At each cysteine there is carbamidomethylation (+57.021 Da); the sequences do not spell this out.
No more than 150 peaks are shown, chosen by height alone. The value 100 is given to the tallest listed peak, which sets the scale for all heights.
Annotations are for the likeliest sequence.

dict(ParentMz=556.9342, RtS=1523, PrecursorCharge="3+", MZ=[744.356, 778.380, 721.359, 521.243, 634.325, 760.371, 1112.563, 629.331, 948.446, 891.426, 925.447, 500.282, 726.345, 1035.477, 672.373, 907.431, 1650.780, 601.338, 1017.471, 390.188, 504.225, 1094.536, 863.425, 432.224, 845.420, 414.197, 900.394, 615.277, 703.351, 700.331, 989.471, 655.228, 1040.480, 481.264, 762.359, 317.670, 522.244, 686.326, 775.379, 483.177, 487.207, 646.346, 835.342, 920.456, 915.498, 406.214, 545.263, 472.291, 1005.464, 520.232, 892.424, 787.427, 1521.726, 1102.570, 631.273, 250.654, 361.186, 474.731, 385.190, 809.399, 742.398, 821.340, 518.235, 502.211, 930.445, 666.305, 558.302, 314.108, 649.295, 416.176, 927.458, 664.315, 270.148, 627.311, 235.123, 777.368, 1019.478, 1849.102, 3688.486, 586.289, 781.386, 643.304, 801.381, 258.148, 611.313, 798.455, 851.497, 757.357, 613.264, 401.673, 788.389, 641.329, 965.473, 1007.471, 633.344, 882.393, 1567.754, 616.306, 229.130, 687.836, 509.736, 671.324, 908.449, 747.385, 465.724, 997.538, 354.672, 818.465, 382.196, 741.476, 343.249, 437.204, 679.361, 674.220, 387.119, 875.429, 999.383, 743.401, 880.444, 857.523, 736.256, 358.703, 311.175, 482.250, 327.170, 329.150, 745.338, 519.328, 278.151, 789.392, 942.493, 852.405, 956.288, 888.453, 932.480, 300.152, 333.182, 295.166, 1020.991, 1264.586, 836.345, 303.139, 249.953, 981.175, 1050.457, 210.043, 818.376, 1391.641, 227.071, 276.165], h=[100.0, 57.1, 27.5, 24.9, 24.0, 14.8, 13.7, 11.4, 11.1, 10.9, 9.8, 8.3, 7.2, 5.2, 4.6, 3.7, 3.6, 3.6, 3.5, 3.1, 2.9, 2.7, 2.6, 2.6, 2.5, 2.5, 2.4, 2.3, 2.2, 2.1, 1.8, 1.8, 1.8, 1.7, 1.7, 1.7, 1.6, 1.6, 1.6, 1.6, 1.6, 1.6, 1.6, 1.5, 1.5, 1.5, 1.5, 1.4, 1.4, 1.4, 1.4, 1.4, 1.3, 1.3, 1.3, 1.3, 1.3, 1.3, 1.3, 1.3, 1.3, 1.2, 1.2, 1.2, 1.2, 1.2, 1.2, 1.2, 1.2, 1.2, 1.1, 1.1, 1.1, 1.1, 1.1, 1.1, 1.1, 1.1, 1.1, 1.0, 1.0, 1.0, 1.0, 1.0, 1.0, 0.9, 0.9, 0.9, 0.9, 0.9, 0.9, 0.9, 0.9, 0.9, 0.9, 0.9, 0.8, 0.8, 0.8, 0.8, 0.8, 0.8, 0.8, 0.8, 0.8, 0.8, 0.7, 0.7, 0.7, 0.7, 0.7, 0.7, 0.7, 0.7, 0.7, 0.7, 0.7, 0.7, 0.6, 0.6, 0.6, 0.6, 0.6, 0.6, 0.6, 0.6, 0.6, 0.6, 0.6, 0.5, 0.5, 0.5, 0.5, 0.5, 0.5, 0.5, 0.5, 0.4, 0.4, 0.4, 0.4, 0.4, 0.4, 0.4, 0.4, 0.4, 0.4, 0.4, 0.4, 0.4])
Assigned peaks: 278.151 [y2]; 406.214 [y3]; 521.243 [y4]; 634.325 [y5]; 317.670 [y5^2]; 721.359 [y6]; 361.186 [y6^2]; 778.380 [y7]; 925.447 [y8]; 1040.480 [y9]; 1567.754 [y13]; 500.282 [b4]; 629.331 [b5]; 744.356 [b6]; 891.426 [b7]; 948.446 [b8]; 474.731 [b8^2]; 1035.477 [b9]; 518.235 [b9^2]; 1391.641 [b12]; 616.306 [y5-H2O]; 703.351 [y6-H2O]; 760.371 [y7-H2O]; 907.431 [y8-H2O]; 775.379 [y13-H2O^2]; 611.313 [b5-H2O]; 726.345 [b6-H2O]; 437.204 [b7-H2O^2]; 930.445 [b8-H2O]; 465.724 [b8-H2O^2]; 1017.471 [b9-H2O]; 509.736 [b9-NH3^2]; 343.249 [a3]; 472.291 [a4]; 601.338 [a5]; 863.425 [a7]; 920.456 [a8]; 258.148 [int GSL]; 487.207 [int IEED]; 522.244 [y4 iso1]; 892.424 [b7 iso1]
Putative IDs:
  TRIEEDFGSLDQMK, probability 99%
PTMs: none
Molecular formula: C70H113N19O26S
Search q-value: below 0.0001

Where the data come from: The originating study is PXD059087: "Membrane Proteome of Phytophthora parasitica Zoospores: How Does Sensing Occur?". In terms of species, the sample is from Phytophthora nicotianae. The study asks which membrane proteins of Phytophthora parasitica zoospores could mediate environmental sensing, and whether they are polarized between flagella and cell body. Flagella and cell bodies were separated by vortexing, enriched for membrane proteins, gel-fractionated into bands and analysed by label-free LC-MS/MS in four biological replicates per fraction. Conditions of this sample: material: zoospore flagella membrane fraction; time: zoospore stage; medium: V8 liquid medium, then 2% water agar for 7 days, zoospores released in water; extract: membrane-enriched (Mem-PER), SDS-PAGE gel band in-gel tryptic digest. Proteolysis: trypsin. Note that the instrument was timsTOF Pro.